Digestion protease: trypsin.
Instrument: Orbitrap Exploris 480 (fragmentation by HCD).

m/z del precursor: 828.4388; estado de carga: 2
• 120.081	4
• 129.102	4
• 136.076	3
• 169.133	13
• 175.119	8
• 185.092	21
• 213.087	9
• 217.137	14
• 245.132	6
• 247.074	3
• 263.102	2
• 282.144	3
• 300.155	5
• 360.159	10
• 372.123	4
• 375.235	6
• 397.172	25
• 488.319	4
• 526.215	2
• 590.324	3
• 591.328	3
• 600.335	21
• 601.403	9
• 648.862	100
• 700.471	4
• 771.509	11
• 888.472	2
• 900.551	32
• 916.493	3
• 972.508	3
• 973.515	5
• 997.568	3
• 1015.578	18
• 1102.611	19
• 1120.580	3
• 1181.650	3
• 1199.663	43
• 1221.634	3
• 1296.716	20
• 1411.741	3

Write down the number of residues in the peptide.
It contains 15 residues.

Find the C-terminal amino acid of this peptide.
R (arginine).

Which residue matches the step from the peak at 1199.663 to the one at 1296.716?
Taking the difference yields 97.053, in agreement with proline (P), residue mass 97.053.

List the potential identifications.
LMDPPSN(+0.98)EAVLLSIR
Confidence in the match: 99%

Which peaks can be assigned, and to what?
y1 at 175.119 | y3 at 375.235 | y4 at 488.319 | y5 at 601.403 | y6 at 700.471 | y7 at 771.509 | y8 at 900.551 | y9 at 1015.578 | y10 at 1102.611 | y11 at 1199.663 | y11^2+ at 600.335 | y12 at 1296.716 | y12^2+ at 648.862 | y13 at 1411.741 | b2 at 245.132 | b3 at 360.159 | y9-H2O at 997.568 | y11-H2O at 1181.650 | y11-H2O^2+ at 591.328 | a2 at 217.137 | internal-PS at 185.092 | internal-DP at 213.087 | internal-MD at 247.074 | internal-PPS at 282.144 | internal-EAV at 300.155 | internal-DPPS at 397.172 | internal-PPSN(+0.98)E at 526.215

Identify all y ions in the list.
y1, y3, y4, y5, y6, y7, y8, y9, y10, y11, y12 and y13.

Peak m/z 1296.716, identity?
The annotation at m/z 1296.716 is y12, which stands for the last 12 residues (PPSNEAVLLSIR), charge 1+.

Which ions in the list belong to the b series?
b2 and b3.